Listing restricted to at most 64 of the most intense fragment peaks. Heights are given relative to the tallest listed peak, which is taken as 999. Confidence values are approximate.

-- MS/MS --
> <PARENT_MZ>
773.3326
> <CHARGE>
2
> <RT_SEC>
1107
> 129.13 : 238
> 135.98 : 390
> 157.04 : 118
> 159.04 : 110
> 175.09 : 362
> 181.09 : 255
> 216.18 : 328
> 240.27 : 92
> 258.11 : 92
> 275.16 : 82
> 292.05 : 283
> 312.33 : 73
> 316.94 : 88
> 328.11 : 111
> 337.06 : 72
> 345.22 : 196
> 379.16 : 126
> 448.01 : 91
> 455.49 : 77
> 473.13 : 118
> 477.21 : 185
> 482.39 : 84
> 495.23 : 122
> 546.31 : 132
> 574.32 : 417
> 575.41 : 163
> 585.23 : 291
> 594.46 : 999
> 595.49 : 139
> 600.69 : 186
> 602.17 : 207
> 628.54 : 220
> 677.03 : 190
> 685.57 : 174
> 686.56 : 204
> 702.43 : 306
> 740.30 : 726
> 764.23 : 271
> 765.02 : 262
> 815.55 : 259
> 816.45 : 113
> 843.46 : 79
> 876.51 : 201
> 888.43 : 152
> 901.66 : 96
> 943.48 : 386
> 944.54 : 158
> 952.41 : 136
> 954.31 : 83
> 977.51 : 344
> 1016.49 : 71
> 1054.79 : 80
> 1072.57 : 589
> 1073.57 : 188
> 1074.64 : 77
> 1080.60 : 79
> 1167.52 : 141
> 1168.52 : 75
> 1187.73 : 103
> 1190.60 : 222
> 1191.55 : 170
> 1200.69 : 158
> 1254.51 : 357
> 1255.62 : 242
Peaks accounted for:
175.09,y1
477.21,y4
952.41,y9
1080.60,y10
1167.52,y11
1254.51,y12
292.05,b2
379.16,b3
594.46,b5
157.04,y1-H2O
275.16,b2-NH3
448.01,b4-H2O or y8++
764.23,prec-H2O++
595.49,b5 13C
1168.52,y11 13C
1255.62,y12 13C
First choice: YQSSQGDM(ox)GVSQSR 99%
Modifications: oxidation on M8
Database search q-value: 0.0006
From protein: Protein TANC2 (Tanc2, A2A690)
Precursor neutral mass: 1544.651 Da
Residues whose order the peaks leave open: Y1-Q2, G6-V10, S11-S13

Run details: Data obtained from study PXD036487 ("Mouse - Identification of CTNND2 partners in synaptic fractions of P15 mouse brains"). In terms of species, the sample is from Mus musculus. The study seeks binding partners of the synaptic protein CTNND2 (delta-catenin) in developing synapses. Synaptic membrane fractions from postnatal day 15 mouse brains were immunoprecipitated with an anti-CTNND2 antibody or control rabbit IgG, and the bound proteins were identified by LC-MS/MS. The sample: strain: Swiss; material: brain synaptic membrane fraction; time: postnatal day 15. Proteins were proteolysed with trypsin. Mass spectrometer: Orbitrap Fusion. Fragmentation method: HCD. Fragment tolerance: 0.5 m/z.